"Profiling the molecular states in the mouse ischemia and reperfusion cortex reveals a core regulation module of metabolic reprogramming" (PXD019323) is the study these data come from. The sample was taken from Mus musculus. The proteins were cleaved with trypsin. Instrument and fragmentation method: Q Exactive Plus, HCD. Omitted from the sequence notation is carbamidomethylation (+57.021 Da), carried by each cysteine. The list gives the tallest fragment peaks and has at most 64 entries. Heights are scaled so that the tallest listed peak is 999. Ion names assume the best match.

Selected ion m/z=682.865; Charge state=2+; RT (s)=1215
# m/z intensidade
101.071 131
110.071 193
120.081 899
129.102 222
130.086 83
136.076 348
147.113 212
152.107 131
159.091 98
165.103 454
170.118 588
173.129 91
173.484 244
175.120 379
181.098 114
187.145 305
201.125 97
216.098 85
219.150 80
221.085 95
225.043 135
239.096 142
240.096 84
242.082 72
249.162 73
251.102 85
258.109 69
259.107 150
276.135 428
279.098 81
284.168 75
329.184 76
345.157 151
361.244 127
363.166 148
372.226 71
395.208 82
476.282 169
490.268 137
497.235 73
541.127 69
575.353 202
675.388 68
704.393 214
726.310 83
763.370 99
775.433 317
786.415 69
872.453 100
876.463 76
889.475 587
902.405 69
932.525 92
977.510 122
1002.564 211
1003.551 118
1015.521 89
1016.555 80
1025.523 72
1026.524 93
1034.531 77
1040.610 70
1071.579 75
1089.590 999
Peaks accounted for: 175.120 (y1 +R); 476.282 (y3 +SK[+86.0368]); 575.353 (y4 +V); 704.393 (y5 +E); 775.433 (y6 +A); 889.475 (y7 +N); 1002.564 (y8 +L); 1089.590 (y9 +S); 276.135 (b2 +FQ); 363.166 (b3 +S); 372.226 (y2-NH3); 872.453 (y7-NH3); 1071.579 (y9-H2O); 259.107 (b2-NH3); 345.157 (b3-H2O); 173.129 (int SL-CO); 201.125 (int SL); 216.098 (int QS); 329.184 (int QSL); 101.071 (immonium Q); 120.081 (immonium F)
Possible peptides: {"FQSLNAEVSK[+86.0368]R": 0.90}
Modifications: hydroxyisobutyrylation on K10
Chemical formula: C59H97N17O20
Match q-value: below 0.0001
Protein: Leukocyte elastase inhibitor A (Serpinb1a, Q9D154)
Neutral mass: 1363.715 Da
Residues whose order the peaks leave open: F1-Q2, S9-K10